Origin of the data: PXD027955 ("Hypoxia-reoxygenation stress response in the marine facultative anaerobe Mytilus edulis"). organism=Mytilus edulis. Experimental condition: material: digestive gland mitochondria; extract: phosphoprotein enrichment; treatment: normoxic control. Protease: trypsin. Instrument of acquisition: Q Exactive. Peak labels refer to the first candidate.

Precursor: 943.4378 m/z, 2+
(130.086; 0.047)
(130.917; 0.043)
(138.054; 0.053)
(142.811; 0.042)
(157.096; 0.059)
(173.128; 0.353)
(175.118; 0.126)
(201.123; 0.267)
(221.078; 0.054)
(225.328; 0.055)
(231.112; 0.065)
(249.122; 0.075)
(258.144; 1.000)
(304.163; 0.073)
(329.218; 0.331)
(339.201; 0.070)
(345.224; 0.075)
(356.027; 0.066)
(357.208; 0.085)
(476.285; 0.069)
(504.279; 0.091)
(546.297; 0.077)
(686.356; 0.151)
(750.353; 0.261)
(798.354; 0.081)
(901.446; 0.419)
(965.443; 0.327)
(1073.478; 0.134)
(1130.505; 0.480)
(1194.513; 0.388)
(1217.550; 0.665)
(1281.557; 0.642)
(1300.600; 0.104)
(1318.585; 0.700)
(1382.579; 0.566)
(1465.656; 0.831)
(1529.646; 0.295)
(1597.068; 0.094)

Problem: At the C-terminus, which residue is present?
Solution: Arginine, i.e. R.

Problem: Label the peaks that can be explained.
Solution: y1 +R 175.118 | y3 +AV 345.224 | y5 +NS 546.297 | y7 +GM[+15.9949] 750.353 | y9 +SQ 965.443 | y12 +GGD 1194.513 | y14 +TS 1382.579 | y15 +F 1529.646 | b2 +SL 201.123 | b3 +G 258.144 | b4 +V 357.208 | b5 +F 504.279 | y7-CH4SO 686.356 | y9-CH4SO 901.446 | y13-CH4SO 1217.550 | y14-CH4SO 1318.585 | y15-CH4SO 1465.656 | b4-H2O 339.201 | a2 173.128 | a4 329.218 | a5 476.285 | int(GV) 157.096 | int(FT-H2O) 231.112 | int(FT) 249.122 | int(GVF) 304.163

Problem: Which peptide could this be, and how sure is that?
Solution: SLGVFTSGGDSQGM[+15.9949]NSAVR
Estimated confidence: near certain